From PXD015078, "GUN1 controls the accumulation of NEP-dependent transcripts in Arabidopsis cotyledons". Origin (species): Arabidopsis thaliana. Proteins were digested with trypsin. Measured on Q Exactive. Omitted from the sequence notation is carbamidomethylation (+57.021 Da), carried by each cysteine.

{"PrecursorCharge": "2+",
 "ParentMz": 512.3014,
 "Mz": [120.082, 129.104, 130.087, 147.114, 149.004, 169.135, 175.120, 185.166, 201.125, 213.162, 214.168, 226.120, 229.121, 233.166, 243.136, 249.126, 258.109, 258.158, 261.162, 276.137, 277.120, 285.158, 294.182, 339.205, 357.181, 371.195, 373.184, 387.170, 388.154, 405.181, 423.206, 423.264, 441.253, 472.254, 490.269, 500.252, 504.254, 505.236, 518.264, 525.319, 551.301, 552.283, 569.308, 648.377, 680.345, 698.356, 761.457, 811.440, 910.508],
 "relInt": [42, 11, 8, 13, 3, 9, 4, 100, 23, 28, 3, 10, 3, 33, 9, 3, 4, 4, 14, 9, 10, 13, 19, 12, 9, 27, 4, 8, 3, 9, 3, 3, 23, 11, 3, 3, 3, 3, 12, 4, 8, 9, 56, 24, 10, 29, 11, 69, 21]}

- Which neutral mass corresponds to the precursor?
  1022.588 Da; that is (m/z − 1.00728) times 2.

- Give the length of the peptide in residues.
  It contains 8 residues.

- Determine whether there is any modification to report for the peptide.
  No reportable modification.

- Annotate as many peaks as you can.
  * 147.114 = y1 +K
* 294.182 = y2 +F
* 441.253 = y3 +F
* 569.308 = y4 +Q
* 285.158 = y4^2+
* 698.356 = y5 +E
* 811.440 = y6 +I
* 910.508 = y7 +V
* 213.162 = b2 +IV
* 129.104 = y1-H2O
* 130.087 = y1-NH3
* 551.301 = y4-H2O
* 552.283 = y4-NH3
* 680.345 = y5-H2O
* 185.166 = a2
* 243.136 = int(IE)
* 258.109 = int(EQ)
* 276.137 = int(QF)
* 371.195 = int(IEQ)
* 387.170 = int(EQF-H2O)
* 405.181 = int(EQF)
* 423.206 = int(QFF)
* 518.264 = int(IEQF)
* 120.082 = immonium F
* 214.168 = b2 isotope

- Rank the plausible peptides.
  IVIEQFFK
How sure: 99%